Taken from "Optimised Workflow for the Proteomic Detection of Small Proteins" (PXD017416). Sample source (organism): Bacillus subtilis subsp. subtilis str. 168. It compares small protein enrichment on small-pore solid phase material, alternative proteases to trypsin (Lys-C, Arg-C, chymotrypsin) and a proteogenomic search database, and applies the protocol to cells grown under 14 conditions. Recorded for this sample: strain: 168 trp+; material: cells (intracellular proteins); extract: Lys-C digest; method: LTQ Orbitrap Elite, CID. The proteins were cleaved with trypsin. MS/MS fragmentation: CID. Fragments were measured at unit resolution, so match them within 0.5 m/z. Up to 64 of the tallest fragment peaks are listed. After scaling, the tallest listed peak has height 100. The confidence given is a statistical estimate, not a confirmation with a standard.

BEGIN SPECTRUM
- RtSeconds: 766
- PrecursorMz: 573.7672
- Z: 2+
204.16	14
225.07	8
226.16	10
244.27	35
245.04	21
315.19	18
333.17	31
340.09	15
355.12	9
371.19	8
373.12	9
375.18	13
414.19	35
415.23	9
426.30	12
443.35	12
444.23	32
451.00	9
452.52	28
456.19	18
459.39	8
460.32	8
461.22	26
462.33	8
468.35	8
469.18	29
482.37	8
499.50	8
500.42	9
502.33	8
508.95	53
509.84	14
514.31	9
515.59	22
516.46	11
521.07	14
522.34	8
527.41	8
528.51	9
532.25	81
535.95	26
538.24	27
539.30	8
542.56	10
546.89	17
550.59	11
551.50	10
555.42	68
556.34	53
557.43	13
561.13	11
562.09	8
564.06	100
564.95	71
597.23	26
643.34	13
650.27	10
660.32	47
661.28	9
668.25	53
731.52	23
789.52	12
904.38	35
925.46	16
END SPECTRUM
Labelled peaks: 333.17 (y2); 461.22 (y3); 532.25 (y4); 660.32 (y5); 904.38 (y7); 315.19 (y2-18); 643.34 (y5-17); 225.07 (b2-18); 340.09 (b3-18); 469.18 (b4-18); 597.23 (b5-18); 668.25 (b6-18); 462.33 (y3 13C); 661.28 (y5 13C)
Best hit: ELDEQAQE[+57.0215]K, probability 50% or ELDEQAQEK[+57.0215], probability 20% or other, probability 30%
The fragments leave the site open.
Observed mass: 1145.520 Da